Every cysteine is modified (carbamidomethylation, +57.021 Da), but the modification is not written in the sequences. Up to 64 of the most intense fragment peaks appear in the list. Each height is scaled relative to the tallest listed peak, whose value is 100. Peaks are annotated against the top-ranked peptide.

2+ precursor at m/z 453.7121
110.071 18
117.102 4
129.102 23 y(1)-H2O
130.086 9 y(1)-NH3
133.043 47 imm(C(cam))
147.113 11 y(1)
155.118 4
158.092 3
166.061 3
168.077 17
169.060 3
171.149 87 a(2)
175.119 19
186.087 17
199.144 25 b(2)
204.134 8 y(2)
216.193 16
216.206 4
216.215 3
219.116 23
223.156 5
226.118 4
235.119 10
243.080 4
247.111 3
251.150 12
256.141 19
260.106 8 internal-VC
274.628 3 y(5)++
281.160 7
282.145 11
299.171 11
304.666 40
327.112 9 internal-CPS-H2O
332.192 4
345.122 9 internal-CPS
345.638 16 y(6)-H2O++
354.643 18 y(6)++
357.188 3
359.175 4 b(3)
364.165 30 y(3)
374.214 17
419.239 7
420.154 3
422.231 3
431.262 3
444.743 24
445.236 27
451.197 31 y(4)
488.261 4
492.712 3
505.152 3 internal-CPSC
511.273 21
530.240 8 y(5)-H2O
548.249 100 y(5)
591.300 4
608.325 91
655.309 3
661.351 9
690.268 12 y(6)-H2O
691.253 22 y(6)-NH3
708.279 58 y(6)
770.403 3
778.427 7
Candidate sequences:
1) VVCPSCGK, probability 99%
Formula: C36H63N11O12S2; Calculated mass: 905.4099 Da; Mass error: -0.3 ppm; Backbone bonds with an ion: 6 of 7; Order taken from the database: none

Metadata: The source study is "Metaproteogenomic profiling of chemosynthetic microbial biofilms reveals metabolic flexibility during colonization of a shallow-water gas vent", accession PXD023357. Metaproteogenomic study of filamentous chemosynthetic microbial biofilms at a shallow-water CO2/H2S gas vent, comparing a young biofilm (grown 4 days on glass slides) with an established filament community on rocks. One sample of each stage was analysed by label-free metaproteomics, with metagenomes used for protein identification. The protease used was trypsin.